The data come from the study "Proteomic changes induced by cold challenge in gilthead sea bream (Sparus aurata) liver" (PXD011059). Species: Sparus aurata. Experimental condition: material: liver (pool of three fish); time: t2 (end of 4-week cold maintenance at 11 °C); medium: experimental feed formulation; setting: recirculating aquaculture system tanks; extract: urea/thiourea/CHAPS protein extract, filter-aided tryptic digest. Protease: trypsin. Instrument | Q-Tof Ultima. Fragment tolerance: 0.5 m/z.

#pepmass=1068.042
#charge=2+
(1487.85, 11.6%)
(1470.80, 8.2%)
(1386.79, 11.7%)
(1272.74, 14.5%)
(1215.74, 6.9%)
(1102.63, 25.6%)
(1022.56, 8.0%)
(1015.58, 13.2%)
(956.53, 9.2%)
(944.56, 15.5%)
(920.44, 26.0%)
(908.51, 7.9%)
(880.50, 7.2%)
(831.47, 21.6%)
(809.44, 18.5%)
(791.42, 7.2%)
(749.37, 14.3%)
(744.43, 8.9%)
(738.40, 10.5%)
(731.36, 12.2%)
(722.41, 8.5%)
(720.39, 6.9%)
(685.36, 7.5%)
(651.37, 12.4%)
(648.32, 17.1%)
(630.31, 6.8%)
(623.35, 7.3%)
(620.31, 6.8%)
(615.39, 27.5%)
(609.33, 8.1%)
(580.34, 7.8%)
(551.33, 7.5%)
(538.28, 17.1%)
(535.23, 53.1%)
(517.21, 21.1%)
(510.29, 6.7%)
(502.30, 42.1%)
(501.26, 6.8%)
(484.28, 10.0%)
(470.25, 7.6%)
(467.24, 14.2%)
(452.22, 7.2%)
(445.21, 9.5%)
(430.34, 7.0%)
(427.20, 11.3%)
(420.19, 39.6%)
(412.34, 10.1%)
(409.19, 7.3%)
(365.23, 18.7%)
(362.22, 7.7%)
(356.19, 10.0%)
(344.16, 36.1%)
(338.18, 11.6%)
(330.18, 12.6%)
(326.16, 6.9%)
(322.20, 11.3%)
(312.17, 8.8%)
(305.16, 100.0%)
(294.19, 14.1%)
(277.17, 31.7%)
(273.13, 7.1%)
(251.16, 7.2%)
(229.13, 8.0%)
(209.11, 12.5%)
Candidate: (fo)-YIDDLTNGLSALSELHAFK
Estimated probability: 0.90
Next best: none found
Modifications: formylation on the N-terminus
Chemical formula: C96H147N23O32
Calculated mass: 2134.0583 Da
Cleavages seen: 16 of 18
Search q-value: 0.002
Source protein: Hemoglobin subunit alpha-B-like (LOC115576217, A0A671UGD7)
Taxon: Sparus aurata
Observed mass: 2134.069 Da
Stretches of unproven order: Y1-I2, F18-K19
Peak annotations: 277.17 a2; 294.19 y2; 305.16 b2; 365.23 y3; 420.19 b3; 484.28 y4-H2O; 502.30 y4; 517.21 b4-H2O; 535.23 b4; 615.39 y5; 620.31 a5; 630.31 b5-H2O; 648.32 b5; 731.36 b6-H2O; 744.43 y6; 749.37 b6; 831.47 y7; 920.44 b8; 944.56 y8; 1015.58 y9; 1102.63 y10; 1215.74 y11; 1272.74 y12; 1386.79 y13; 1470.80 y14-NH3; 1487.85 y14